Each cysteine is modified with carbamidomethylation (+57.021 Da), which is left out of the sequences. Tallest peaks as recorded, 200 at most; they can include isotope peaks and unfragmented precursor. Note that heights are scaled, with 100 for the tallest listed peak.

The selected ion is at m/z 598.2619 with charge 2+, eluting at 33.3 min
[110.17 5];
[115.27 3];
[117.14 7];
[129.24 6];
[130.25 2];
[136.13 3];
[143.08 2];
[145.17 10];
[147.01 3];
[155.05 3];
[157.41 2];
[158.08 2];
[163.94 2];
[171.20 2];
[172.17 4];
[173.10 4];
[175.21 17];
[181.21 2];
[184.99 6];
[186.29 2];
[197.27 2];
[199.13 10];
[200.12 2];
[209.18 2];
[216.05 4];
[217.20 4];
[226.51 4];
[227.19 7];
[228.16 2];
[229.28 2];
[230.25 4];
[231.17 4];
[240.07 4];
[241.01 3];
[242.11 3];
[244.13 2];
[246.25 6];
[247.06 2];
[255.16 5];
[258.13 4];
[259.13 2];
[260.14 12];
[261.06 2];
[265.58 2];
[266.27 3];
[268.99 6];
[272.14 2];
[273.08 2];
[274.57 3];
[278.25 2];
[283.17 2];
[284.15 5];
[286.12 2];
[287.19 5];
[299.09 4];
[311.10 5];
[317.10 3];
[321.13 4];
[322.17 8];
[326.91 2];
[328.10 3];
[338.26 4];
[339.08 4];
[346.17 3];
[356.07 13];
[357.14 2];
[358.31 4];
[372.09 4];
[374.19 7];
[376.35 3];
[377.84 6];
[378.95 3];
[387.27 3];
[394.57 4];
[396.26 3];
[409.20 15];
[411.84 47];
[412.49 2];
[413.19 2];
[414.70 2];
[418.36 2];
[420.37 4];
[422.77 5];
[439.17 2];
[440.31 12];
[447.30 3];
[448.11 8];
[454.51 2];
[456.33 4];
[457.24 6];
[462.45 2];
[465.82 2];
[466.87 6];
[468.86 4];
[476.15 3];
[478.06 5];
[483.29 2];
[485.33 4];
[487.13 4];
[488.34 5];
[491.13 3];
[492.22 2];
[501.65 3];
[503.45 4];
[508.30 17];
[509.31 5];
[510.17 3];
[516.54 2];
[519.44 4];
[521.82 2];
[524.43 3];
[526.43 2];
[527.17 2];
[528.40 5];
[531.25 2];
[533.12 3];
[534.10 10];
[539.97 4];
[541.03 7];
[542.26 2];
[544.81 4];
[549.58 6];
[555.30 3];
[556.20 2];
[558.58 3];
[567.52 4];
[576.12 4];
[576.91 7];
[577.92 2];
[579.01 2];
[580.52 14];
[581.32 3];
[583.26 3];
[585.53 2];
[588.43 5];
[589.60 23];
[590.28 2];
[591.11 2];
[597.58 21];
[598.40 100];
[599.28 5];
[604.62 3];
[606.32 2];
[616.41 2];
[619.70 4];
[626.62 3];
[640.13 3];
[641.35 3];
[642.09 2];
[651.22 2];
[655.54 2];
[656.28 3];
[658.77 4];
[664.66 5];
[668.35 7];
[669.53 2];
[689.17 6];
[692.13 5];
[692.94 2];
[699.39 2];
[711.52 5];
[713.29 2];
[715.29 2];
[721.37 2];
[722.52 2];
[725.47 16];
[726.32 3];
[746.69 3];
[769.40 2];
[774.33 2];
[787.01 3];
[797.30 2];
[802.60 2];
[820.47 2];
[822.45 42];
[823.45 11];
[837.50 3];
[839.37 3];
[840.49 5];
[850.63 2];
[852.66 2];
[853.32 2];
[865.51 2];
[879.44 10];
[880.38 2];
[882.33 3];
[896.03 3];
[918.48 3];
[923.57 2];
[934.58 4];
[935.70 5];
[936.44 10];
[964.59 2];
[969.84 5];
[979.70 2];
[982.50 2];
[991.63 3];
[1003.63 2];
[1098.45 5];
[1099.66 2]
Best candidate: SGDGGPGCVSFR
Confidence: very strong
Modified residues: only the fixed ones | Formula: C48H74N16O18S | Theoretical neutral mass: 1194.5088 Da | Precursor error: +0.4 ppm | Share of listed intensity explained: 32% | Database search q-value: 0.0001 | Protein: GTPase Obg (obg, A9VYM4) | Position in protein: 13-24 | Protein's organism: Methylorubrum extorquens | Measured neutral mass: 1194.509 Da | Order not fixed by the main ion series: S1-G2
Assignments: 117.14 (a2), 145.17 (b2), 158.08 (y1-NH3), 175.21 (y1), 242.11 (b3-H2O), 260.14 (b3), 299.09 (b4-H2O), 317.10 (b4), 322.17 (y2), 346.17 (a5), 356.07 (b5-H2O), 357.14 (b5-H2O M+1), 374.19 (b5), 409.20 (y3), 411.84 (y7++), 440.31 (y8++), 468.86 (y9++), 508.30 (y4), 509.31 (y4 M+1), 589.60 (prec-H2O++), 668.35 (y5), 669.53 (y5 M+1), 725.47 (y6), 726.32 (y6 M+1), 822.45 (y7), 823.45 (y7 M+1), 879.44 (y8), 880.38 (y8 M+1), 918.48 (y9-H2O), 936.44 (y9)

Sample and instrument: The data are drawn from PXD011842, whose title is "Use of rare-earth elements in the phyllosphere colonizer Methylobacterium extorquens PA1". In terms of species, the sample is from Methylorubrum extorquens PA1. Sample conditions: strain: PA1; material: bacterial cells. Enzymatic digestion was performed using trypsin. Instrument: Orbitrap Fusion, HCD. MS2 resolution: low (0.5 m/z tolerance).